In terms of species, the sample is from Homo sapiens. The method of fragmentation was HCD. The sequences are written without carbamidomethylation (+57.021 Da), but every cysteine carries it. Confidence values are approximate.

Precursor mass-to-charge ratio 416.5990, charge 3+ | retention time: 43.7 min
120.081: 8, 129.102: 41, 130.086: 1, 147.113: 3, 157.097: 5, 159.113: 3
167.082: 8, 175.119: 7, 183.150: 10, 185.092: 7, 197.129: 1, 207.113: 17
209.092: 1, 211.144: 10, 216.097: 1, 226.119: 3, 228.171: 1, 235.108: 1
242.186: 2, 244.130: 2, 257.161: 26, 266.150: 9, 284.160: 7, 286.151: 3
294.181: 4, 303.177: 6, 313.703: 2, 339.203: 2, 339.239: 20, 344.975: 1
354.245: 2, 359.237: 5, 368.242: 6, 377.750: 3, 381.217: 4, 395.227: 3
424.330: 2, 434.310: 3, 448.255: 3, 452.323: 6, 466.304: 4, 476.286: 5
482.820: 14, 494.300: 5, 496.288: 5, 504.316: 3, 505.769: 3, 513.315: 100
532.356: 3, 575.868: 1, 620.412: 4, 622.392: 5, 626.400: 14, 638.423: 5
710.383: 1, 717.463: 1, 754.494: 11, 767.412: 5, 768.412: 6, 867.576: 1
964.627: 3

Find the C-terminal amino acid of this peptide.
It is arginine (R).

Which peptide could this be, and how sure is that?
PSVPLKIPLQR (confident, 99%)

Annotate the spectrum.
175.119 (y1 +R), 303.177 (y2 +Q), 513.315 (y4 +PL), 257.161 (y4++), 626.400 (y5 +I), 313.703 (y5++), 754.494 (y6 +K), 377.750 (y6++), 867.576 (y7 +L), 964.627 (y8 +P), 482.820 (y8++), 532.356 (y9++ +V), 575.868 (y10++ +S), 185.092 (b2 +PS), 284.160 (b3 +V), 381.217 (b4 +P), 494.300 (b5 +L), 622.392 (b6 +K), 368.242 (b7++ +I), 286.151 (y2-NH3), 496.288 (y4-NH3), 167.082 (b2-H2O), 266.150 (b3-H2O), 476.286 (b5-H2O), 717.463 (b7-H2O), 359.237 (b7-H2O++), 157.097 (a2), 466.304 (a5), 183.150 (int PL-CO), 197.129 (int VP), 211.144 (int PL), 242.186 (int LK), 339.203 (int PLQ), 339.239 (int PLK), 452.323 (int PLKI)

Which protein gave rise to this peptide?
Mitochondrial genome maintenance exonuclease 1 (MGME1, Q9BQP7), residues 117 to 127.

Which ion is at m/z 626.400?
You are looking at y5 at m/z 626.400, which corresponds to the last 5 residues (IPLQR), charge 1+.

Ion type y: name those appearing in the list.
y1, y2, y4, y5, y6, y7, y8, y9 and y10.